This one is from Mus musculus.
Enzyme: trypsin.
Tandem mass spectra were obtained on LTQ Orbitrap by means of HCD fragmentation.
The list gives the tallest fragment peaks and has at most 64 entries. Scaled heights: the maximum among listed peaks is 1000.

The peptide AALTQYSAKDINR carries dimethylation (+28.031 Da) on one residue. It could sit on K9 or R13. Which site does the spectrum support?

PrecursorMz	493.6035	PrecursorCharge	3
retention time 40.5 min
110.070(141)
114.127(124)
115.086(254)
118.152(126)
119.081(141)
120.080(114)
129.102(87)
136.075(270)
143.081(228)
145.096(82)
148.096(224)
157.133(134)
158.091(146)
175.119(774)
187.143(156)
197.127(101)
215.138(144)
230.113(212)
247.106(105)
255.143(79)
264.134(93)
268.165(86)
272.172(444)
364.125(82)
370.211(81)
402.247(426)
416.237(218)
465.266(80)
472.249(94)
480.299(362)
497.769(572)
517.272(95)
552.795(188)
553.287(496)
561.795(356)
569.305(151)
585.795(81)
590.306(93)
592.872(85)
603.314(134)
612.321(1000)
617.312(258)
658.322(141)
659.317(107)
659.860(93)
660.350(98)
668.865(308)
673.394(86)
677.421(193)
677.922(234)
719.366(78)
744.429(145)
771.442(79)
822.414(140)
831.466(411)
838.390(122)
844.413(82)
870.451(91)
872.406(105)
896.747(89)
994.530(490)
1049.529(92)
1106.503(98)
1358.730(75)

Site assignment: K9 (AALTQYSAK(+28.03)DINR). The site that agrees with y1 at 175.119, y3 at 402.247 and y4 at 517.272 is K9 and not R13.

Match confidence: 0.90
Fragment ions: 175.119 [y1], 402.247 [y3], 517.272 [y4], 673.394 [y5], 744.429 [y6], 831.466 [y7], 416.237 [y7(2+)], 994.530 [y8], 497.769 [y8(2+)], 561.795 [y9(2+)], 612.321 [y10(2+)], 668.865 [y11(2+)], 143.081 [b2], 158.091 [y1-NH3], 552.795 [y9-H2O(2+)], 553.287 [y9-NH3(2+)], 603.314 [y10-H2O(2+)], 659.860 [y11-H2O(2+)], 660.350 [y11-NH3(2+)], 115.086 [a2], 187.143 [internal LT-CO], 197.127 [internal LT-H2O], 215.138 [internal LT], 230.113 [internal TQ], 136.075 [Imm-Y]